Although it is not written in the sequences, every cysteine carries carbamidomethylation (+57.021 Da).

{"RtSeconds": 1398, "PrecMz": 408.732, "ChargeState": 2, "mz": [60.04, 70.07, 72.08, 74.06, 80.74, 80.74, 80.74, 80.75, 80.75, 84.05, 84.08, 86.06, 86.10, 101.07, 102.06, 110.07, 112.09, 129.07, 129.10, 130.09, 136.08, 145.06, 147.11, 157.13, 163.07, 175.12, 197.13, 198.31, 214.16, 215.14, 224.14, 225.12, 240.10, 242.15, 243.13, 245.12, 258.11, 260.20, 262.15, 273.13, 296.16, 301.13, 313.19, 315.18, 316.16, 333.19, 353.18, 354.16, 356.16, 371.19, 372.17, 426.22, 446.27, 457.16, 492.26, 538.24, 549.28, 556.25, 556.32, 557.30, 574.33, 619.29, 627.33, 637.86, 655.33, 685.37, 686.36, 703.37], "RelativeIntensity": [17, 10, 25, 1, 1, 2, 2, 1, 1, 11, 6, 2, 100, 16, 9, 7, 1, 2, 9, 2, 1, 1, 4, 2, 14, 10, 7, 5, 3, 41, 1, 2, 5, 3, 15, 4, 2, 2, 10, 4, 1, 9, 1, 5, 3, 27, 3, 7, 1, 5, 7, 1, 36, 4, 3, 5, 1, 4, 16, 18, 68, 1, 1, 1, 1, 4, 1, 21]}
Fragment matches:
60.04  imm(S)
84.05  imm(E-18)
86.10  imm(L/I)
101.07  imm(Q)
102.06  imm(E)
112.09  imm(R-17)
175.12  y1
214.16  int. QL-28
215.14  a2
225.12  b2-18
240.10  int. EQ-18
242.15  int. QL
243.13  b2
245.12  y2-17
258.11  int. EQ
262.15  y2
313.19  int. QLA
315.18  y3-18
316.16  y3-17
333.19  y3
353.18  b3-18
371.19  b3
446.27  y4
556.32  y5-18
557.30  y5-17
574.33  y5
685.37  y6-18
703.37  y6
Candidate: LEQLASR, probability 99%
PTMs: none | Chemical formula: C34H61N11O12 | Monoisotopic mass: 815.4501 Da | Explained intensity: 74% | Bond coverage: 6 of 6 | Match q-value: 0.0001 | Species: Schistosoma mansoni | Precursor neutral mass: 815.449 Da | Residues the ladder does not order: none

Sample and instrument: Material from Schistosoma mansoni was analysed. Experimental condition: material: esophageal fragment; time: adult, 45 days after mouse infection. Cleaved with trypsin.